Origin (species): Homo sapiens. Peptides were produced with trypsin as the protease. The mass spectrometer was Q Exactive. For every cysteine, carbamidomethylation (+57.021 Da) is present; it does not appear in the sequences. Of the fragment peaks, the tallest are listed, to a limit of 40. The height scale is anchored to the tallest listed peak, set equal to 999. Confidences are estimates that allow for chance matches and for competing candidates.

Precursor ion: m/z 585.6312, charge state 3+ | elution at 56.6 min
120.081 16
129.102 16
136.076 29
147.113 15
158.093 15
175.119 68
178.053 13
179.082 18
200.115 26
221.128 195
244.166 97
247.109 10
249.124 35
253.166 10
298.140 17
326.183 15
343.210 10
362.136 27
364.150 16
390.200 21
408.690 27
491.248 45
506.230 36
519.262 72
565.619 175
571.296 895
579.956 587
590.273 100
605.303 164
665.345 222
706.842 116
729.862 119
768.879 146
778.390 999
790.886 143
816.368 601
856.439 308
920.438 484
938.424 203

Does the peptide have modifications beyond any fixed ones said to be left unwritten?
Yes, record carbamylation on the N-terminus.

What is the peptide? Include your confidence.
[+43.0058]-RPEMLLRPESCPAR
Chance of being right: 85%
Also possible: something unlisted [15%]

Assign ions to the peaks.
158.093 (y1-17), 175.119 (y1), 200.115 (b1), 326.183 (y3-17), 343.210 (y3), 408.690 (y7(2+)), 519.262 (y13(3+)), 579.956 (prec-17(3+)), 590.273 (y5), 665.345 (y11(2+)), 706.842 (b11(2+)), 729.862 (y12(2+)), 778.390 (y13(2+)), 790.886 (b13(2+)), 816.368 (y7)